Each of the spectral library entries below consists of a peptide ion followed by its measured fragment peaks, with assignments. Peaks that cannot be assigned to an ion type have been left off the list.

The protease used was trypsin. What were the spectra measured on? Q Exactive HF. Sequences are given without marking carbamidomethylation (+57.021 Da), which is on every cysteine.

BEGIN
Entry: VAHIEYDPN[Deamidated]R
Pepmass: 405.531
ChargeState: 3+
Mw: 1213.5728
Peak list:
Mz 143.117 Int 12 [a(2)]
Mz 158.092 Int 2 [y(1)-NH3]
Mz 171.112 Int 2 [b(2)]
Mz 175.118 Int 56 [y(1)]
Mz 194.102 Int 23 [y(3)++]
Mz 209.102 Int 14 [int AH]
Mz 251.149 Int 4 [int HI]
Mz 290.144 Int 16 [y(2)]
Mz 308.170 Int 33 [b(3)]
Mz 322.185 Int 5 [int AHI]
Mz 387.197 Int 100 [y(3)]
Mz 421.254 Int 7 [b(4)]
Mz 451.228 Int 5 [int AHIE]
Mz 502.225 Int 4 [y(4)]
Mz 550.296 Int 26 [b(5)]
END
Confidence: 99%